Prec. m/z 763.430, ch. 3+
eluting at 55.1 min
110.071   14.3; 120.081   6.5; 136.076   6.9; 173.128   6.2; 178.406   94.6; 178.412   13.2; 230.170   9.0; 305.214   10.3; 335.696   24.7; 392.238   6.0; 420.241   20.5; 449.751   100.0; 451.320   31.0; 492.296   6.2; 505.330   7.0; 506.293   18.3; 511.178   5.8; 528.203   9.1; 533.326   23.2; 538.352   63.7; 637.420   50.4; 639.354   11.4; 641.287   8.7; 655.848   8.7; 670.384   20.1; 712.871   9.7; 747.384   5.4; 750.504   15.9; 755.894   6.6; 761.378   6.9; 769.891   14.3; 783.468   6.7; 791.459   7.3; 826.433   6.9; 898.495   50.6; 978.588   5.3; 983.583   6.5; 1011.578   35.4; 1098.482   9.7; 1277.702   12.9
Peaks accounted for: 110.07 Imm-H; 305.21 tag ion; 335.70 b3^2; 392.24 b4^2; 420.24 b1; 449.75 b5^2; 451.32 y1; 505.33 a2; 506.29 b6^2; 528.20 int(PSN[+0.9840]NN); 533.33 b2; 538.35 y2; 637.42 y3; 639.35 y9^2; 641.29 int(PSN[+0.9840]NNL); 655.85 b9^2; 670.38 b3; 712.87 b10^2; 750.50 y4; 761.38 b11-NH3^2; 769.89 b11^2; 783.47 b4; 826.43 b12^2; 898.50 b5; 978.59 y6; 983.58 a6; 1011.58 b6; 1277.70 y9
First choice: [+304.2071]-DIHLDLPSN[+0.9840]NNLVSK[+304.2071]
Chance of being right: 0.95
Close rivals: none
Mods: a TMTpro tag on the N-terminus, deamidation on N9 and a TMTpro tag on K15
Elemental formula: C88[13C]14H168N22[15N]4O32
Bond coverage: 12 of 14
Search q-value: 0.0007
Organism: Homo sapiens
Observed mass: 2287.268 Da
Residues whose order the peaks leave open: P7-N9

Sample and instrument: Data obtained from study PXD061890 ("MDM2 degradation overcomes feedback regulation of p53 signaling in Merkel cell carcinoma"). Sample from Homo sapiens. The peptides result from digestion with trypsin. The mass spectrometer used was Orbitrap Fusion Lumos, with HCD as the fragmentation method.